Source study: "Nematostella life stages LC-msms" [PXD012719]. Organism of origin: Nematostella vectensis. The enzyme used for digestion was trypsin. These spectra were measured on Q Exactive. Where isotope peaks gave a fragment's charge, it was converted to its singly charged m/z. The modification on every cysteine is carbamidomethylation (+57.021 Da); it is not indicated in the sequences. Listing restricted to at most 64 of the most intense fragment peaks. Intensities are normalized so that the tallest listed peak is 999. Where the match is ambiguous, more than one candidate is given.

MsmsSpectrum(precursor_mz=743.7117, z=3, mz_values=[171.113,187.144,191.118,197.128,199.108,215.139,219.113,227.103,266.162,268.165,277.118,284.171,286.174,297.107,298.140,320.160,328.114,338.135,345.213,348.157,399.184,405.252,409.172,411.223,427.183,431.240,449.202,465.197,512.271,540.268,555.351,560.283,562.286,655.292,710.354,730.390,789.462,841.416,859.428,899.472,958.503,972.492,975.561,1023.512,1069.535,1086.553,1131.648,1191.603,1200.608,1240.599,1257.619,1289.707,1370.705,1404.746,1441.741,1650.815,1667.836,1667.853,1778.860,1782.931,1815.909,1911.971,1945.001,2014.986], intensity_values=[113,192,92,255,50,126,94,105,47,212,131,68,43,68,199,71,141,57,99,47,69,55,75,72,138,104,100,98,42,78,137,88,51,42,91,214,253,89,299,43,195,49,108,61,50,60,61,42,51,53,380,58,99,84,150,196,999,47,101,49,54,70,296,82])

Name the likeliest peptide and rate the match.
ITAFEPEALGNQVEGLEFHK (0.99)

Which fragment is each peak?
171.113 = int LG, 187.144 = a2, 191.118 = int AF-28, 197.128 = b2-18, 199.108 = int EP-28, 215.139 = b2, 219.113 = int AF, 227.103 = int EP, 266.162 = y2-18, 268.165 = b3-18, 277.118 = int FE, 284.171 = y2, 286.174 = b3, 298.140 = int PEA, 320.160 = int TAF, 348.157 = int AFE, 411.223 = int PEAL, 427.183 = int EPEA, 431.240 = y3, 449.202 = int TAFE, 560.283 = y4, 562.286 = b5, 730.390 = y6, 841.416 = b8-18, 859.428 = b8, 958.503 = y8, 972.492 = b9, 1069.535 = y9-17, 1086.553 = y9, 1200.608 = y10, 1240.599 = y11-17, 1257.619 = y11, 1370.705 = b13, 1441.741 = y13, 1650.815 = y15-17, 1667.836 = y15, 1778.860 = y16-18, 2014.986 = y18

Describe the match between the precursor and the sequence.
From the calculated m/z, 743.7111, an error of +0.9 ppm follows.